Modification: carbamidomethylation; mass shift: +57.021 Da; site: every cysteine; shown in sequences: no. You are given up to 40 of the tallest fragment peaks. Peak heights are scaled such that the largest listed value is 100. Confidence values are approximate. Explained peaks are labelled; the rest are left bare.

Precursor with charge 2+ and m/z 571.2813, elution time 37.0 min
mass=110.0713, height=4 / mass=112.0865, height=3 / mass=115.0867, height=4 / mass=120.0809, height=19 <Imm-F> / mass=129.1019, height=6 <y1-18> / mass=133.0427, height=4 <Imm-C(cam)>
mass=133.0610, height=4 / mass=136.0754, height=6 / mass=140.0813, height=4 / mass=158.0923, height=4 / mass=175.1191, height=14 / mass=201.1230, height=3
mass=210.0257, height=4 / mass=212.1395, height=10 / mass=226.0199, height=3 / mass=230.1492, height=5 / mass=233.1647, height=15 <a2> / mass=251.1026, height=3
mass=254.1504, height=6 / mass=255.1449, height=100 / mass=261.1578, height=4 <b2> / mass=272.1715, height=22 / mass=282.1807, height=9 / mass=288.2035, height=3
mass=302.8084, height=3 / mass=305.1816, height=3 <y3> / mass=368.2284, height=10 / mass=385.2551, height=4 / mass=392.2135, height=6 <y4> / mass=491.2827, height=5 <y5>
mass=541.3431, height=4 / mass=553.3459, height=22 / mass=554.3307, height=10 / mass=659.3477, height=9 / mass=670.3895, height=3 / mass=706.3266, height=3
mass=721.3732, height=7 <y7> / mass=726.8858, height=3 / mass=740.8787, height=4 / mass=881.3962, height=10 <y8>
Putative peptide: LFCTEVSTGK
Match probability: 99%
PTMs: only the fixed ones
Molecular formula: C49H80N12O17S
Calculated mass: 1140.5485 Da
Precursor mass error: -0.4 ppm
Matched intensity: 22%
Observed mass: 1140.548 Da

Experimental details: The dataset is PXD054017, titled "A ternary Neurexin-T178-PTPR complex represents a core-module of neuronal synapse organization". Species listed for the study: Mus musculus and Rattus norvegicus. Cleavage enzyme: trypsin.